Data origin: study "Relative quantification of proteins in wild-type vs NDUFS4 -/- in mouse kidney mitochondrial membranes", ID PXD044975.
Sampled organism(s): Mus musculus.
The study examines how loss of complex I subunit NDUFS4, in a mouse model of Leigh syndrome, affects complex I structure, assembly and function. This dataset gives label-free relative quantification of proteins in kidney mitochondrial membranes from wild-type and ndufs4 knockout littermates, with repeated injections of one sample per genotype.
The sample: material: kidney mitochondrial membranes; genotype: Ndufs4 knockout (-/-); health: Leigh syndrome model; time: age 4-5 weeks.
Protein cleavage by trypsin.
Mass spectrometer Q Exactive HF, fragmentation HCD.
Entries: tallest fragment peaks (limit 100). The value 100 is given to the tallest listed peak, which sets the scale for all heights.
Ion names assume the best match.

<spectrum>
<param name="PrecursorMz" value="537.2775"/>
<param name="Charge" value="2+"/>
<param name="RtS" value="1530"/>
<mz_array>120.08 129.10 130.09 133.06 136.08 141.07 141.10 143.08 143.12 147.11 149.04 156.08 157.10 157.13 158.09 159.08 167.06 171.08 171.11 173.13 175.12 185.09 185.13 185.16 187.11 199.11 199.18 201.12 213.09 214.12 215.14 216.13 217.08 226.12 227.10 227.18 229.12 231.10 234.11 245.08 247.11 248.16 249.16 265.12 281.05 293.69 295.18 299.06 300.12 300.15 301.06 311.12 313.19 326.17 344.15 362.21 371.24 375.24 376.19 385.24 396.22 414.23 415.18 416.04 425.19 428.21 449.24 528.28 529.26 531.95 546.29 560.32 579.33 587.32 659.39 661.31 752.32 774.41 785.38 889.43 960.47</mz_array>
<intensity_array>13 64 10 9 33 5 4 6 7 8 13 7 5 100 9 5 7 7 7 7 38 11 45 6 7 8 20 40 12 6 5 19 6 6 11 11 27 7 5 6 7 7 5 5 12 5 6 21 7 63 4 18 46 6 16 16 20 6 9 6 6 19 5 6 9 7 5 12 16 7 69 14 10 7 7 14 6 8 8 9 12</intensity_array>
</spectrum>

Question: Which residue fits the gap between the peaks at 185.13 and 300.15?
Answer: The two peaks differ by 115.02; this matches aspartate (D), residue mass 115.03.

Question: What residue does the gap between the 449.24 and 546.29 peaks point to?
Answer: For a gap of 97.05, the match is proline (P), with residue mass 97.05.

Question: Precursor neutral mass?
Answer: Neutral mass: 1072.540 Da; formula: (m/z − 1.00728) × 2.

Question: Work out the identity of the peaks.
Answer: [(133.06, "y1 +N"), (234.11, "y2 +T"), (362.21, "y3 +K"), (449.24, "y4 +S"), (546.29, "y5 +P"), (661.31, "y6 +D"), (774.41, "y7 +L"), (889.43, "y8 +D"), (185.13, "b2 +AL"), (300.15, "b3 +D"), (217.08, "y2-NH3"), (529.26, "y5-NH3"), (157.13, "a2"), (528.28, "parent-H2O²⁺"), (295.18, "internal PSK-H2O"), (300.12, "internal DPS"), (313.19, "internal PSK"), (326.17, "internal LDP"), (344.15, "internal DLD"), (414.23, "internal PSKT"), (428.21, "internal DPSK")]

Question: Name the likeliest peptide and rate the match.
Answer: {"ALDLDPSKTN": 0.99}

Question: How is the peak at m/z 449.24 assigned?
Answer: m/z 449.24 = y4; the last 4 residues (SKTN), charge 1+.

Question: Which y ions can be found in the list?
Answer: y1, y2, y3, y4, y5, y6, y7 and y8.

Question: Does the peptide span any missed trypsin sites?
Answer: The missed-cleavage count is 1, with no cut after K8.

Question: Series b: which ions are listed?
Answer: b2 and b3.